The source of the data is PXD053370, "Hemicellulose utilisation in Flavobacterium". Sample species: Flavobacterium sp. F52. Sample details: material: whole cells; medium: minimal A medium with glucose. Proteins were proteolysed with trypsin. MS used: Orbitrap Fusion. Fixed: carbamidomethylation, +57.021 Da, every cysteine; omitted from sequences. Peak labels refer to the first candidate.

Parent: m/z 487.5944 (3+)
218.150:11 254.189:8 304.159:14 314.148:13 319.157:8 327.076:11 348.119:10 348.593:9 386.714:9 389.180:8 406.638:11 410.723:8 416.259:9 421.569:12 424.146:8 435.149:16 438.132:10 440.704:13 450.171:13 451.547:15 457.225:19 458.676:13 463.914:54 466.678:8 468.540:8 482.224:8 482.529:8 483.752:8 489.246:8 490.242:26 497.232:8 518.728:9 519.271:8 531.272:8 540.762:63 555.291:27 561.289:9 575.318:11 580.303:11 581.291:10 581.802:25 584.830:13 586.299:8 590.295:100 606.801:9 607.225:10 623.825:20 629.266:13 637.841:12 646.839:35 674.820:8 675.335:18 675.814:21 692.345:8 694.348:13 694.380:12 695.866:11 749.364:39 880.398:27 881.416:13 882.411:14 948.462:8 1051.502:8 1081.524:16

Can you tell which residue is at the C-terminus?
Lysine, K.

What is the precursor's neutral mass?
1459.761 Da, found by subtracting 1.00728 from the m/z and multiplying the difference by 3.

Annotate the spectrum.
- y5, 555.291
- y6 +H, 692.345
- y7 +G, 749.364
- y8 +M, 880.398
- y8(2+), 440.704
- y9(2+) +V, 490.242
- y10(2+) +T, 540.762
- y11(2+) +V, 590.295
- y12(2+) +I, 646.839
- y13(3+) +P, 463.914
- y11-H2O(2+), 581.291
- y12-H2O(2+), 637.841
- b7-H2O, 694.380
- a3, 254.189
- TVMG internal, 389.180

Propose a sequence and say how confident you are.
* APIVTVMGHVDHGK | near certain